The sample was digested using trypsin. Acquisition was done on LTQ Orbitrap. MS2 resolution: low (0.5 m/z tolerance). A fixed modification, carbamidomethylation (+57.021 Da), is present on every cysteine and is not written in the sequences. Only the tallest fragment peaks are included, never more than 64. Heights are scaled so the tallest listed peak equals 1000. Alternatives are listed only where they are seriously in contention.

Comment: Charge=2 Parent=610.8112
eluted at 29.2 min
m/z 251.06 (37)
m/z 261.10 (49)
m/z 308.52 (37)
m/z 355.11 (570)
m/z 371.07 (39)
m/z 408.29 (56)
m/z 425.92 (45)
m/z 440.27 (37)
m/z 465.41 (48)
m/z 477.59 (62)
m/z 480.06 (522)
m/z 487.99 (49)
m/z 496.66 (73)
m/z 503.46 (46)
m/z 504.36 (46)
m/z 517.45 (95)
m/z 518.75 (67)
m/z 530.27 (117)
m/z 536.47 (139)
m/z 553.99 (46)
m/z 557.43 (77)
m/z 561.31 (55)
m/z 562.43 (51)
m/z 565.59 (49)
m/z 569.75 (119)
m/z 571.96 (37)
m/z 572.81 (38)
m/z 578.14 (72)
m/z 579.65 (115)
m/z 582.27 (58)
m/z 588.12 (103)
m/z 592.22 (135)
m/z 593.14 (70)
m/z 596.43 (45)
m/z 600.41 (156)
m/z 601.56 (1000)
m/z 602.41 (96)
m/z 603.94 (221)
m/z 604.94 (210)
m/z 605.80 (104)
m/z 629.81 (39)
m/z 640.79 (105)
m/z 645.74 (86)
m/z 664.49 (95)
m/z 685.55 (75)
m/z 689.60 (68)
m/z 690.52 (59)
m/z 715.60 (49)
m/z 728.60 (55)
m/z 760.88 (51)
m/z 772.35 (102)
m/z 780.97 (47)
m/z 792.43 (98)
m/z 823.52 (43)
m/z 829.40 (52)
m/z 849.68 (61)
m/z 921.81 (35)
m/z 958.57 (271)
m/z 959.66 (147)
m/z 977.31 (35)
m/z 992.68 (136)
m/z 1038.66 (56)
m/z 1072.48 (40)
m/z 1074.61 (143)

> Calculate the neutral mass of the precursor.
It is 1219.608 Da, since (m/z − 1.00728) × 2 gives that value.

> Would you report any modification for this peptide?
No, none.

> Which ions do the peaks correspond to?
y4 (536.47); y5 (664.49); y6 (792.43); y8 (992.68); b5 (557.43); b6 (685.55); b9 (1074.61); p-H2O²⁺ (601.56)

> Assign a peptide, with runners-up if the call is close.
#1 LDAEQQELFK	99%

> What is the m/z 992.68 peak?
m/z 992.68 represents y8, namely the last 8 residues (AEQQELFK), charge 1+.

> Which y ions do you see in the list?
y4, y5, y6 and y8.

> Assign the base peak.
Assignment for m/z 601.56: p-H2O²⁺, i.e. the whole peptide after loss of water.

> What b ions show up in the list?
b5, b6 and b9.